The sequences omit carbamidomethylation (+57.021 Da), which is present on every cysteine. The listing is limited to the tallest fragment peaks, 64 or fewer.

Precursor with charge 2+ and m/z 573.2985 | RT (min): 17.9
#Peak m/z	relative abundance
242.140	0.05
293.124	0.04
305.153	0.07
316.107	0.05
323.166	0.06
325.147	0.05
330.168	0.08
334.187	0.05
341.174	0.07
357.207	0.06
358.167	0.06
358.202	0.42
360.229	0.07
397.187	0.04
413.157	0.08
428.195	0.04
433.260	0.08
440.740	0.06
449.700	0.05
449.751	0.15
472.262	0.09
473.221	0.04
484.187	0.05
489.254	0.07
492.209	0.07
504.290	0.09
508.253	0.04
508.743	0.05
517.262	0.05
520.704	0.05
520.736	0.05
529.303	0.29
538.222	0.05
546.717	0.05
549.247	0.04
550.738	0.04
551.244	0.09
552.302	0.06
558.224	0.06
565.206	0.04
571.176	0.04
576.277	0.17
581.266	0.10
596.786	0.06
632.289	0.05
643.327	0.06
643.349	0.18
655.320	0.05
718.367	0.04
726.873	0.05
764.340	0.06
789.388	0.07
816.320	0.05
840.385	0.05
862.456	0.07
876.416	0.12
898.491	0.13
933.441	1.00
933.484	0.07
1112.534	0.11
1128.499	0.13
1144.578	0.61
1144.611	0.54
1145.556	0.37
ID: LVGSNVSMPNK (prob. 0.99)
Modified residues: none
Molecular formula: C48H84N14O16S
Theoretical neutral mass: 1144.5910 Da
Backbone bonds with an ion: 6 of 10
Precursor neutral mass: 1144.582 Da
Order taken from the database: L1-V2, N5-V6, P9-K11
Fragment ions:
y3-NH3: 341.174
b4: 357.207
VGSN internal: 358.167
y3: 358.202
y4: 489.254
y10-NH3^2: 508.253
b6-H2O: 552.302
y5: 576.277
y7: 789.388
y8: 876.416
y9: 933.441

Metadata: Digestion of the proteins employed trypsin.